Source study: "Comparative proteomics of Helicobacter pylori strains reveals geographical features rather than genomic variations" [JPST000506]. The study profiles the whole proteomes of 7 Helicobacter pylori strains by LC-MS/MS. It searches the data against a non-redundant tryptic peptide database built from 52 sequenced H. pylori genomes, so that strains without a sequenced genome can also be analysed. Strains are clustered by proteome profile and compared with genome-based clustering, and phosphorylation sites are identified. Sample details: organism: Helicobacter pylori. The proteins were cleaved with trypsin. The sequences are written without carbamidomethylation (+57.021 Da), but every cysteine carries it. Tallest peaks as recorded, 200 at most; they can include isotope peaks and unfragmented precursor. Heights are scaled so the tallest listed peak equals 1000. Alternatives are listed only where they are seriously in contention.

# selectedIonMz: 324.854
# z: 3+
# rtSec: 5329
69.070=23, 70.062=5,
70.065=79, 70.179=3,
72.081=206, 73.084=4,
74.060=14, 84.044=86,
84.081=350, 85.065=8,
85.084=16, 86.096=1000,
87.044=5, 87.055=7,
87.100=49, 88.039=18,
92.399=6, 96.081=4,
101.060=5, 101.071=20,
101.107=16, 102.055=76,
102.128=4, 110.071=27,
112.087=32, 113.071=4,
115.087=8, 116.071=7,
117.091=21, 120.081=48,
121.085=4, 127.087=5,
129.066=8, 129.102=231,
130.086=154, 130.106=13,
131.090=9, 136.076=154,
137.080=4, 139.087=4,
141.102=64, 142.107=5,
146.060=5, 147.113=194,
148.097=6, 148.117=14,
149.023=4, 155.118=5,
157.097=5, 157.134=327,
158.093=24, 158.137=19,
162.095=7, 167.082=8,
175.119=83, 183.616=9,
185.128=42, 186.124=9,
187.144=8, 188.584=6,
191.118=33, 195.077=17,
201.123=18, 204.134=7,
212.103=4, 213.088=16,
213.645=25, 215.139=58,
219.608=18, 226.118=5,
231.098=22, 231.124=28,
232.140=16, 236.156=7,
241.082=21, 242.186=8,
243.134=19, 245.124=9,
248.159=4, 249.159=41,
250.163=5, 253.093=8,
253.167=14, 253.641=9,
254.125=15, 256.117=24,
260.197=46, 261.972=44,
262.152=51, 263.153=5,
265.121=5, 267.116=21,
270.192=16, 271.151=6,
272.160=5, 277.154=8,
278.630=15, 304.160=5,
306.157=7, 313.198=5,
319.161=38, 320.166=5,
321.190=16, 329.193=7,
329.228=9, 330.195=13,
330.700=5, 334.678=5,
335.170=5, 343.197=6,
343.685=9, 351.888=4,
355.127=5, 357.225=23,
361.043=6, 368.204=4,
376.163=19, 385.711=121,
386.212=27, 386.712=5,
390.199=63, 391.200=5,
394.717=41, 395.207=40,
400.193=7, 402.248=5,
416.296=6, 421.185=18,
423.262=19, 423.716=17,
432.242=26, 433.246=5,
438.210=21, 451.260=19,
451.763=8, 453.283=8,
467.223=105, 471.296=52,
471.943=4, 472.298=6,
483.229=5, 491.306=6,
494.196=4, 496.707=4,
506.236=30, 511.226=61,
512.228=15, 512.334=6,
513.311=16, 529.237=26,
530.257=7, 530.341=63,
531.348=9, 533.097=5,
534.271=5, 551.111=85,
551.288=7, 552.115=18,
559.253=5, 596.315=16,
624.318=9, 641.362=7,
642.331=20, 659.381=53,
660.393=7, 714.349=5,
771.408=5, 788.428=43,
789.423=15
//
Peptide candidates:
1. ALEENRLK, 99%
Molecular formula: C41H73N13O14; Intensity explained: 58%; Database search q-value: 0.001; Species: Helicobacter pylori; Neutral mass: 971.540 Da; Residues the ladder does not order: none
Peaks accounted for:
y1²⁺	74.060
Imm-E-H2O	84.044
Imm-K-NH3	84.081
Imm-K-NH3+i	85.084
Imm-L/I	86.096
Imm-N	87.055
Imm-L/I+i	87.100
Imm-K	101.107
Imm-E	102.055
Imm-R-NH3	112.087
y1-H2O	129.102
y1-NH3	130.086
y1-H2O+i	130.106
y1-NH3+i	131.090
y1	147.113
y1+i	148.117
a2	157.134
a2+i	158.137
b2	185.128
LE-CO internal	215.139
y2-H2O	242.186
LE internal	243.134
y2	260.197
RL internal	270.192
NR internal	271.151
y5-H2O²⁺	321.190
y5²⁺	330.195
y5²⁺+i	330.700
y6-H2O²⁺	385.711
y6-H2O²⁺+i	386.212
y6-H2O²⁺+2i	386.712
y6²⁺	394.717
ENR internal	400.193
y3	416.296
y7²⁺	451.260
y7²⁺+i	451.763
y4-H2O	512.334
y4-NH3	513.311
EENR internal	529.237
y4	530.341
y4+i	531.348
y5	659.381
y6	788.428